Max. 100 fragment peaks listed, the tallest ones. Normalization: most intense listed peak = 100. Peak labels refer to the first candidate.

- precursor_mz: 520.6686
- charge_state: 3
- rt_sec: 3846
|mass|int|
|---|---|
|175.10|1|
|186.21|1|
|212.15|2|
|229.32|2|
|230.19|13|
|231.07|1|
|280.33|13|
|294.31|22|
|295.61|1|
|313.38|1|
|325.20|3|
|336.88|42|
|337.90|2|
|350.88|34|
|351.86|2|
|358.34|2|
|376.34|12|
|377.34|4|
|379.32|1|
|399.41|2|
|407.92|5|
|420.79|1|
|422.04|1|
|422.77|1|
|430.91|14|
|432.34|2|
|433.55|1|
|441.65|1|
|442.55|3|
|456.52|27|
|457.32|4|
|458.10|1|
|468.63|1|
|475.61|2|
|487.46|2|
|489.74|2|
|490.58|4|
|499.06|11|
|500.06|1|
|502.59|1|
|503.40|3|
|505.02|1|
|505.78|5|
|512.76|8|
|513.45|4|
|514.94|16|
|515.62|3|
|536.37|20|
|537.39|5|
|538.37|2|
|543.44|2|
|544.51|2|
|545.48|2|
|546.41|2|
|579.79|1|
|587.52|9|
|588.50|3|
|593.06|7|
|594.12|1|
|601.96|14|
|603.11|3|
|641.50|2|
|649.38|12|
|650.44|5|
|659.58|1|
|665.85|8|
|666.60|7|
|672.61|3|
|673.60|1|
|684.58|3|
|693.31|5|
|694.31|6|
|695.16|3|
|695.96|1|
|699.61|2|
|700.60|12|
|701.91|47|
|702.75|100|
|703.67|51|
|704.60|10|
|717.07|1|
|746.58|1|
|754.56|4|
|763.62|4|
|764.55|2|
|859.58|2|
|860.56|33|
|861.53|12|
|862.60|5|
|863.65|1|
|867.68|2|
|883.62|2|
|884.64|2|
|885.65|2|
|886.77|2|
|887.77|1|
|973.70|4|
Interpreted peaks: y1+ 376.34, y2+ 536.37, y3+ 649.38, y4+ 763.62, y5+ 860.56, y5++ 430.91, y6+ 973.70, b1+ 587.52, b1++ 294.31, b2+ 700.60, b2++ 350.88, b3++ 399.41, b4++ 456.52, b5++ 512.76, b6++ 593.06, a2+ 672.61, precursor-H2O+++ 514.94, y1+ M+1 377.34, y2+ M+1 537.39, b1+ M+1 588.50, y3+ M+1 650.44, y4+ M+1 764.55, y5+ M+1 861.53
Putative IDs:
#1 (tmt)-K(tmt)IPNLC(cam)K(tmt) (99%)
Mods: a TMT 6/10/11-plex tag on the N-terminus, a TMT 6/10/11-plex tag on K1, carbamidomethylation on C6 and a TMT 6/10/11-plex tag on K7
Elemental formula: C62[13C]12H129N14[15N]3O16S
Monoisotopic mass: 1558.9838 Da
Mass error: +0.1 ppm
Share of listed intensity explained: 37%
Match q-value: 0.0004
Measured neutral mass: 1558.984 Da
Order taken from the database: none

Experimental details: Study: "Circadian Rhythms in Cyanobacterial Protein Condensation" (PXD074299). The sample was taken from Synechococcus elongatus PCC 7942 = FACHB-805. Experimental condition: strain: PCC 7942; time: dusk; extract: soluble supernatant fraction. Protein cleavage by trypsin. MS instrument: Orbitrap Fusion Lumos | fragmentation: CID. Fragment m/z values are accurate only to about 0.5.